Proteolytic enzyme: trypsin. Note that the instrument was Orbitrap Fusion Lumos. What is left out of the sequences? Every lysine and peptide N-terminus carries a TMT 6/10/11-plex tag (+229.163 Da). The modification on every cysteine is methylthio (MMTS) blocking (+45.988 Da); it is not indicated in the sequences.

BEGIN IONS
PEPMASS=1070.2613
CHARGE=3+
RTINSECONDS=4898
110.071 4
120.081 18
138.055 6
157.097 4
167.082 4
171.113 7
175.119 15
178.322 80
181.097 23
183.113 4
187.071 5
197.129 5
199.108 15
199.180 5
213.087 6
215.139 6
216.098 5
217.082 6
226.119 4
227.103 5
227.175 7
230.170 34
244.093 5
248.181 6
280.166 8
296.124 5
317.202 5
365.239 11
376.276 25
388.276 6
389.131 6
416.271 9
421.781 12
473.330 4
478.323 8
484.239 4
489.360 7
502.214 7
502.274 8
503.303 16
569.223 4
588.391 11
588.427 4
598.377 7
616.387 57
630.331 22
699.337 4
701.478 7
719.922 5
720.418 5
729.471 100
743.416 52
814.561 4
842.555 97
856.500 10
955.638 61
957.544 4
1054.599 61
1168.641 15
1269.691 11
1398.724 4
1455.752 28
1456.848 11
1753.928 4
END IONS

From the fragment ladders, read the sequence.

The precursor m/z of 1070.2613 at charge 3+ translates to a neutral mass of 3207.762 Da.

The y series is read from the C-terminus and starts from water plus a proton (19.018):
y1 175.119: +156.101 = R
y? 502.274: +327.155 = a stretch that the mass alone does not identify
y? 630.331: +128.057 = Q
y? 743.416: +113.085 = L/I
y? 856.500: +113.084 = L/I
y? 957.544: +101.044 = T
y? 1054.599: +97.055 = P
y? 1168.641: +114.042 = N
y? 1269.691: +101.050 = T
y? 1398.724: +129.033 = E
y? 1455.752: +57.028 = G
How far from the last y ion to MH+? 1753.02 = a stretch that the mass alone does not identify

For the b series, read from the N-terminus and start from a proton (1.007):
b1 317.202: +316.195 = S with the terminal +229.16
b2 416.271: +99.069 = V
b3 503.303: +87.032 = S
b4 616.387: +113.084 = L/I
b5 729.471: +113.084 = L/I
b6 842.555: +113.084 = L/I
b7 955.638: +113.083 = L/I
b? 1456.848: +501.210 = a stretch that the mass alone does not identify

Across the two ladders, b 1456.848 to the complement of y 1455.752: 297.18 = a stretch that the mass alone does not identify

Reading, N- to C-terminus: SVSLLLL{501.210}{297.18}GETNPTLLQ{327.155}R (unresolved stretches are given as masses). L = Leu or Ile.

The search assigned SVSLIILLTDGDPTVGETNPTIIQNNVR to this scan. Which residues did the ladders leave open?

LTDGD accounts for the 501.210 gap (calc. 501.207).
PTV accounts for the 297.18 gap (calc. 297.169).
NNV accounts for the 327.155 gap (calc. 327.154).
Total: 3207.755 Da calculated, 3207.762 Da from the precursor.

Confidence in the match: 99%
Peak identities: 157.10 (internal-VG), 171.11 (internal-PT-CO), 175.12 (y1), 181.10 (internal-PT-H2O), 187.07 (internal-GE), 197.13 (internal-LT-H2O), 199.11 (internal-PT), 199.18 (internal-LI-CO), 213.09 (internal-DP), 215.14 (internal-LT), 216.10 (internal-TN), 217.08 (internal-TD), 227.18 (internal-LI), 230.17 (whole tag), 317.20 (b1), 388.28 (a2), 389.13 (internal-TDGD), 416.27 (b2), 484.24 (internal-PTVGE), 502.27 (y4), 503.30 (b3), 588.39 (a4), 598.38 (b4-H2O), 616.39 (b4), 630.33 (y5), 701.48 (a5), 729.47 (b5), 743.42 (y6), 814.56 (a6), 842.56 (b6), 856.50 (y7), 955.64 (b7), 957.54 (y8), 1054.60 (y9), 1168.64 (y10), 1269.69 (y11), 1398.72 (y12), 1455.75 (y13), 1456.85 (b12)